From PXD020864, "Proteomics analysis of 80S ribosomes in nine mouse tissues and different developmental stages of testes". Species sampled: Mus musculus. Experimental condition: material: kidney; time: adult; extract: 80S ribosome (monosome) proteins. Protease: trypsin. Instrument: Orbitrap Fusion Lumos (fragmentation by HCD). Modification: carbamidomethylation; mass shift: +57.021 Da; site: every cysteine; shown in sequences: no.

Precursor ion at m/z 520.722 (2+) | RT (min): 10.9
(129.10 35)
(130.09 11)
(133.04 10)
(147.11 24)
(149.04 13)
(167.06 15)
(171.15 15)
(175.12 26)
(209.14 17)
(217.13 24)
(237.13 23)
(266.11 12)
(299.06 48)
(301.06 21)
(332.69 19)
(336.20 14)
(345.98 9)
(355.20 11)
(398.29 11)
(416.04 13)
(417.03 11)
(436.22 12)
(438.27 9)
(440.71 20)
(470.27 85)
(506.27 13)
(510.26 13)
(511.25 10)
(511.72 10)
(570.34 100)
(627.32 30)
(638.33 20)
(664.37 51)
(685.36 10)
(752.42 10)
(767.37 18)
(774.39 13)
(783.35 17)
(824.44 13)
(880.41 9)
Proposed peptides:
#1 CPTDYQEK [0.90]
Mods: only the fixed ones; Elemental formula: C43H65N11O17S; Theoretical neutral mass: 1039.4281 Da; Explained intensity: 16%; Bond coverage: 3 of 7; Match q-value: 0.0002; Species: Mus musculus; Observed mass: 1039.429 Da; Residues whose order the peaks leave open: T3-E7
Matched peaks: 147.11 [y1], 783.35 [y6], 880.41 [y7], 440.71 [y7++], 129.10 [y1-H2O], 130.09 [y1-NH3], 133.04 [a1], 511.72 [parent-H2O++]